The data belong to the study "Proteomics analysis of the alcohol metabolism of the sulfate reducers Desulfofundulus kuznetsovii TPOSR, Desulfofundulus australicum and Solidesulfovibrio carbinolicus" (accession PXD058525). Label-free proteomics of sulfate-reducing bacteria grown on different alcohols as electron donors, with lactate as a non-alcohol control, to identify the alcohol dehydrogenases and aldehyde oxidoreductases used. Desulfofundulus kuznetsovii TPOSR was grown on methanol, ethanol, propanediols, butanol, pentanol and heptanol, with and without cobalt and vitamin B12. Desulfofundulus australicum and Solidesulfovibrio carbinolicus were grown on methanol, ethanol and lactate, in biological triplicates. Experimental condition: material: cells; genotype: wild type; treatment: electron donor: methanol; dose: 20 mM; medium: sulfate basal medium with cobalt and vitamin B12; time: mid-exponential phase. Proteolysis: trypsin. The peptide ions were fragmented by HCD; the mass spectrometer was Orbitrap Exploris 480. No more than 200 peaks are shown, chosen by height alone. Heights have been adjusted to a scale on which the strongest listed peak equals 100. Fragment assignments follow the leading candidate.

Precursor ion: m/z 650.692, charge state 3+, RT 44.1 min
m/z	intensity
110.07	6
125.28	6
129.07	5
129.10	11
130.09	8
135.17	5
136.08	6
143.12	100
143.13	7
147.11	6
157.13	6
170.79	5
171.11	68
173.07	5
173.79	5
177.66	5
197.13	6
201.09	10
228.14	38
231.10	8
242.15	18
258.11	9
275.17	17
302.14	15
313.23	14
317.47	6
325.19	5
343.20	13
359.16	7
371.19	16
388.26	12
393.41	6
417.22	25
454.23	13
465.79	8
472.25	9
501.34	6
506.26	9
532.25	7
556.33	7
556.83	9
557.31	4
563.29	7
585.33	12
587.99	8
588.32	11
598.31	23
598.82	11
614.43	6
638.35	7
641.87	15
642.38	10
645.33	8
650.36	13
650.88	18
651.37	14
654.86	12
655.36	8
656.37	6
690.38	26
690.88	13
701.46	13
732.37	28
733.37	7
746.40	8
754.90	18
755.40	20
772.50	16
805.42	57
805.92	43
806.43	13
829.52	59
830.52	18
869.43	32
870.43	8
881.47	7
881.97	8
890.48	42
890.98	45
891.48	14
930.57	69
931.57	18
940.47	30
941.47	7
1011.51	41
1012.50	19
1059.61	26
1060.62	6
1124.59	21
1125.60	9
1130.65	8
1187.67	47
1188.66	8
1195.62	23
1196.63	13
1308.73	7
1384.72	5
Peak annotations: 143.12 a2; 171.11 b2; 805.42 y16(2+); 890.98 y18(2+) M+1; 805.92 y16(2+) M+1; 890.48 y18(2+); 1011.51 y10; 228.14 b3; 869.43 y8; 940.47 y9; 732.37 y7; 690.38 y14(2+); 417.22 y4; 1195.62 y12; 598.31 y12(2+); 1124.59 y11; 755.40 y15(2+) M+1; 1012.50 y10 M+1; 754.90 y15(2+); 302.14 int(TEA); 891.48 y18(2+) M+2; 806.43 y16(2+) M+2; 1196.63 y12 M+1; 690.88 y14(2+) M+1; 654.86 y13(2+); 598.82 y12(2+) M+1; 201.09 int(EA); 506.26 y10(2+); 645.33 y6; 881.97 y18-NH3(2+); 870.43 y8 M+1; 655.36 y13(2+) M+1; 941.47 y9 M+1; 733.37 y7 M+1; 532.25 y5; 881.47 y18-H2O(2+); 110.07 Imm-H
Best hit: AVGLTEALALAAHSLDGQGR
Est. probability: 99%
Not ruled out: none
Modifications: none | Chemical formula: C83H140N26O28 | Calculated mass: 1949.0330 Da | Explained intensity: 55% | Cleavages seen: 15 of 19 | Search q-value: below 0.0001 | Neutral mass: 1949.054 Da
Likely also present: IGAETGASILLGAK, charge 2, m/z 650.88; its peaks: 147.11 y1; 242.15 b3; 275.17 y3; 371.19 b4; 388.26 y4; 501.34 y5; 614.43 y6; 701.46 y7; 772.50 y8; 829.52 y9; 930.57 y10; 1059.61 y11; 1130.65 y12; 1187.67 y13